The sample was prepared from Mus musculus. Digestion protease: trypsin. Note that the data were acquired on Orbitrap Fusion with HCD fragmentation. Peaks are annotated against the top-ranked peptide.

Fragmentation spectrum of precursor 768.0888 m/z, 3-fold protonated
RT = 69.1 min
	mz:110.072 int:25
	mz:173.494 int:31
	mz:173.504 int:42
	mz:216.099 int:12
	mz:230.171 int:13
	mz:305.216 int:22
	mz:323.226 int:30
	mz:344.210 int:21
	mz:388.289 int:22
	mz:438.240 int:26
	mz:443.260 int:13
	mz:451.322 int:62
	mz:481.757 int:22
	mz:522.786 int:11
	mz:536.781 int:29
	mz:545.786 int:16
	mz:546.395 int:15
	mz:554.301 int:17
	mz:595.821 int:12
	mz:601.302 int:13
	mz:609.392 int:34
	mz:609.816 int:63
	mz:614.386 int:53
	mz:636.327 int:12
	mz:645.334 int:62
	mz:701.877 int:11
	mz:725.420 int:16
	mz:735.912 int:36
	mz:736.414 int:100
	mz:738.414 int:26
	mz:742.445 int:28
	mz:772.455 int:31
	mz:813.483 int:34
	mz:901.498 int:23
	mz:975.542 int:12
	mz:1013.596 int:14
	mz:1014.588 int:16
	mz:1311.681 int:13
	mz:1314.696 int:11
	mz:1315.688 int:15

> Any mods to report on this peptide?
Yes, modified as follows: a TMTpro tag on K2 and a TMTpro tag on K15.

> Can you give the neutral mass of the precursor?
2301.245 Da, the result of (m/z minus 1.00728) times 3.

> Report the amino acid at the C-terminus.
K (lysine).

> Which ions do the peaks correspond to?
451.32 y1 +K(tmtpro)
614.39 y2 +Y
742.45 y3 +Q
813.48 y4 +A
1013.60 y6 +SL
546.40 b2 +LK(tmtpro)
975.54 b6
609.82 b8++ +NE
645.33 b9++ +A
725.42 y3-NH3
772.46 b4-NH3
536.78 b7-NH3++
601.30 b8-NH3++
305.22 cleaved tag

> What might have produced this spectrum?
LK(tmtpro)NEGENEASLAQYK(tmtpro) (very strong)